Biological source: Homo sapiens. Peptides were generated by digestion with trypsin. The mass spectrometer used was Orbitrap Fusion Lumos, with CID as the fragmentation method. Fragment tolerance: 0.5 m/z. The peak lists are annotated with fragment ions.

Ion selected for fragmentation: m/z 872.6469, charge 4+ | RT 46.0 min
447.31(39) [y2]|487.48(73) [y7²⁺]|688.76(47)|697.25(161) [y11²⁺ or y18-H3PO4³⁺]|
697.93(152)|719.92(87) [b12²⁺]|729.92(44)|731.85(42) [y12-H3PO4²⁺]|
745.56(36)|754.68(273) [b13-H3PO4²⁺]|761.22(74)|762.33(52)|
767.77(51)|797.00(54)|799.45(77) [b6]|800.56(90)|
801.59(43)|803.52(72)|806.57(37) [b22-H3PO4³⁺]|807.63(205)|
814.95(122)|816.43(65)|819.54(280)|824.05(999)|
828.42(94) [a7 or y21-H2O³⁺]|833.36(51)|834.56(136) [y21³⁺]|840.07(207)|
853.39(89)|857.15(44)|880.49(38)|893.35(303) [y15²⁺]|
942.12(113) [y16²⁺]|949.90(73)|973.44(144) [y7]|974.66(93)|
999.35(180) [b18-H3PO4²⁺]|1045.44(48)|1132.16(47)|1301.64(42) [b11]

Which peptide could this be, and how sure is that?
{"[TMT6plex]-ESPGQAGMNSIHS[Phospho]PGPAS[Phospho]PVSHPDGQEAK[TMT6plex]": "highly likely, 85%", "[TMT6plex]-ESPGQAGMNSIHS[Phospho]PGPASPVS[Phospho]HPDGQEAK[TMT6plex]": "less likely, 5%"}

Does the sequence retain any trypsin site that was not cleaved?
None present.

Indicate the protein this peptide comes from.
Zinc finger and SCAN domain-containing protein 5A (ZSCAN5A, Q9BUG6), residues 323 to 351.

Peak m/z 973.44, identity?
What appears at m/z 973.44 is y7, namely the last 7 residues (PDGQEAK), charge 1+.

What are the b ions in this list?
b6, b11 and b12.